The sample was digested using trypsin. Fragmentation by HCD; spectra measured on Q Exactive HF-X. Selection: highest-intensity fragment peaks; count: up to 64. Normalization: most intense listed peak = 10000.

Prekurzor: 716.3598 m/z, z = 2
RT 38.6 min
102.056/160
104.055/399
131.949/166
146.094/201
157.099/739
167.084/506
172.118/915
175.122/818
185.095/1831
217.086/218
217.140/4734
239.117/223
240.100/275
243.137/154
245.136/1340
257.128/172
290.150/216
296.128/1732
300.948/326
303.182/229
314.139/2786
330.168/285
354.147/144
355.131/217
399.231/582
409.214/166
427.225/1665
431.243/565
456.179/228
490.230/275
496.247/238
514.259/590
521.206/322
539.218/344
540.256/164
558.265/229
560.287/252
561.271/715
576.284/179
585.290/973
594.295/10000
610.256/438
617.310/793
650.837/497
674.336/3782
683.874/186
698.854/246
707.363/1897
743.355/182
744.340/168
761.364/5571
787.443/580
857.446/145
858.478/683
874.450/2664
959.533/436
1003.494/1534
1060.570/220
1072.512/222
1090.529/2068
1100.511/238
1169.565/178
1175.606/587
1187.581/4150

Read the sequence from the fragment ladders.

The neutral mass is 1430.705 Da for the 2+ precursor at m/z 716.3598.

y-ion series, C-terminus onward, starting at 19.018 (water plus a proton):
y1 175.122: +156.104 = R
y2 303.182: +128.060 = Q
y3 431.243: +128.061 = Q
y4 560.287: +129.044 = E
y5 617.310: +57.023 = G
y6 674.336: +57.026 = G
y7 761.364: +87.028 = S
y8 874.450: +113.086 = L/I
y9 1003.494: +129.044 = E
y10 1090.529: +87.035 = S
y11 1187.581: +97.052 = P
The whole peptide (MH+) lies 244.13 above the last y ion, matching possibly F + P, or L/I + M (order not shown)

Starting from a proton (1.007), the b series reads from the N-terminus:
b2 245.136: +244.129 = possibly F + P, or L/I + M (order not shown)
b(n) 558.265: +313.129 = unidentified residues

Combined: {244.129}PSELSGGEQQR. These steps give only the mass of each gap. L stands for leucine or isoleucine, which have the same mass.

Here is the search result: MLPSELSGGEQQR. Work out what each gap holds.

244.129: ML, 244.125 by calculation
Calculated mass 1430.682 Da; observed 1430.705 Da.

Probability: 99%
Interpreted peaks:
y1 175.12
y2 303.18
y3 431.24
y4 560.29
y5 617.31
y6 674.34
y7 761.36
y8 874.45
y9 1003.49
y10 1090.53
y11 1187.58
y11++ 594.30
y12++ 650.84
b2 245.14
b5 558.27
y7-H2O 743.36
y7-NH3 744.34
y10-H2O 1072.51
y11-H2O 1169.57
y11-H2O++ 585.29
b5-H2O 540.26
a2 217.14
int PS-CO 157.10
int PS-H2O 167.08
int PS 185.10
int SE 217.09
int EL 243.14
int PSE-H2O 296.13
int PSE 314.14
int SEL 330.17
int LPSE 427.23
int PSELS 514.26
imm E 102.06
imm M 104.06
Looks chimeric with: QQDTTAIIAAEDR (2+, m/z 716.37): b2 257.13, y2 290.15, y4 490.23, y5 561.27, y7 787.44, y8 858.48, y9 959.53, y11 1175.61